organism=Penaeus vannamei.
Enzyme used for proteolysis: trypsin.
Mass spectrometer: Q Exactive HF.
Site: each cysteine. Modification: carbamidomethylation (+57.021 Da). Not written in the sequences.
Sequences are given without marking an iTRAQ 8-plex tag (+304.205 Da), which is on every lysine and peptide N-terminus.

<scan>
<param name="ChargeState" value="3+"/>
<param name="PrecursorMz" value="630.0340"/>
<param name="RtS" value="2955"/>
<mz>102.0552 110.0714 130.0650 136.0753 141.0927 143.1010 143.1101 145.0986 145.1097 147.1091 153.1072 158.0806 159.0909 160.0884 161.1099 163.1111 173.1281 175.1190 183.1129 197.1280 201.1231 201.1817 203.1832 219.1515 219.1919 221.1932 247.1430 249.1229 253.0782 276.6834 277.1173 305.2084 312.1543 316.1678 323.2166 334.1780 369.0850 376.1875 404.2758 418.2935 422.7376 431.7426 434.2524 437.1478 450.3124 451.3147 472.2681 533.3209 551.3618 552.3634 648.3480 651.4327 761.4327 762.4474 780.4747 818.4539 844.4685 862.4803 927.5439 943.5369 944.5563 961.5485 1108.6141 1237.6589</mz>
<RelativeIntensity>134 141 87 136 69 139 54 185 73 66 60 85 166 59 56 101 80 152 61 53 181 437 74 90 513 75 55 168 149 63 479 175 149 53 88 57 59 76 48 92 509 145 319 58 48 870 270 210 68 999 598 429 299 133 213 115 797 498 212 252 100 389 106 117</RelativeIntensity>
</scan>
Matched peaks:
451.3147	y1 +K
552.3634	y2 +T
276.6834	y2++
651.4327	y3 +V
780.4747	y4 +E
927.5439	y5 +F
434.2524	b1 +E
533.3209	b2 +V
648.3480	b3 +D
761.4327	b4 +L
862.4803	b5 +T
961.5485	b6 +V
1108.6141	b7 +F
1237.6589	b8 +E
844.4685	b5-H2O
943.5369	b6-H2O
173.1281	int. TV-CO
183.1129	int. TV-H2O
201.1231	int. TV
247.1430	int. VF
249.1229	int. FE-CO
277.1173	int. FE
376.1875	int. VFE
102.0552	immonium E
Assignment: EVDLTVFEVTK (very high)
PTMs: only the fixed ones
Molecular formula: C72[13C]14H142N18[15N]2O26
Theoretical neutral mass: 1887.0815 Da
Measured neutral mass: 1887.080 Da
Stretches of unproven order: none